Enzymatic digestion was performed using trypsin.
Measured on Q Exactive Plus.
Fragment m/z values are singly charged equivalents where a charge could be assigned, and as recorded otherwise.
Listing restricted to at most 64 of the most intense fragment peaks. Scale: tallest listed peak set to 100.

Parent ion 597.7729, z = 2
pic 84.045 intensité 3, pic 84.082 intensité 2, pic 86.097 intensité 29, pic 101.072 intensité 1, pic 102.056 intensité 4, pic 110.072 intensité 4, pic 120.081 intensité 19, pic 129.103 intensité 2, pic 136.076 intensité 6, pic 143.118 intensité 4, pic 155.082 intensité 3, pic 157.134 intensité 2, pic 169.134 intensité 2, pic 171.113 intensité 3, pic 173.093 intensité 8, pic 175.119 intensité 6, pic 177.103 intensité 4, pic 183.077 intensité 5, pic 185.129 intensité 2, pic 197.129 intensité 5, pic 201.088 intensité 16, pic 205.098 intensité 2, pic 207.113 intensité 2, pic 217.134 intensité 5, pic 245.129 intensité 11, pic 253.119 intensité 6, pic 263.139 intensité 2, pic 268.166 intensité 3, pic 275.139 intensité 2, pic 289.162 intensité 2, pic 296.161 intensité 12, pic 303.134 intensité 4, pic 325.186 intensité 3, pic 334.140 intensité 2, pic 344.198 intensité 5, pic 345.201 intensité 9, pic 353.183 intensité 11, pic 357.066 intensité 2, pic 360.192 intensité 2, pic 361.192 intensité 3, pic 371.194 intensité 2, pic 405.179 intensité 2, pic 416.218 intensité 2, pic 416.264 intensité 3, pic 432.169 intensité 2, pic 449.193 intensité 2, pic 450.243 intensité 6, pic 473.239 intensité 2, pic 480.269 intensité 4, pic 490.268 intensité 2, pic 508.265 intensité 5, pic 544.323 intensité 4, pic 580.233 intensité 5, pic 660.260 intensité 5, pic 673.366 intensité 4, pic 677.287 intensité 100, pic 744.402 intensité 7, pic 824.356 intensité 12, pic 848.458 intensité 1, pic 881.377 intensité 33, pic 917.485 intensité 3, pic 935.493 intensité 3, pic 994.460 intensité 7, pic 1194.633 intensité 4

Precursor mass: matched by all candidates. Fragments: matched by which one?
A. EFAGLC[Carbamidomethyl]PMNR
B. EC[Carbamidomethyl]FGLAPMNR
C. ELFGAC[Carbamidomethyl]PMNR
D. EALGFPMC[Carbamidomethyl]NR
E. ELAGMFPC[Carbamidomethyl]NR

D (EALGFPMC[Carbamidomethyl]NR).

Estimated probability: 99%
Interpreted peaks:
mz,ion
84.045,Imm-E-H2O
86.097,Imm-L/I
102.056,a1+
120.081,Imm-F
143.118,int LG-CO
157.134,int AL-CO
171.113,int LG
173.093,a2+
175.119,y1+
177.103,int GF-CO
183.077,b2-H2O+
185.129,int AL
201.088,b2+
205.098,int GF
217.134,int FP-CO
245.129,int FP
289.162,y2+
296.161,b3-H2O+
353.183,b4-H2O+
371.194,b4+
432.169,y3-NH3+
449.193,y3+
580.233,y4+
660.260,y5-NH3+
677.287,y5+
824.356,y6+
881.377,y7+
994.460,y8+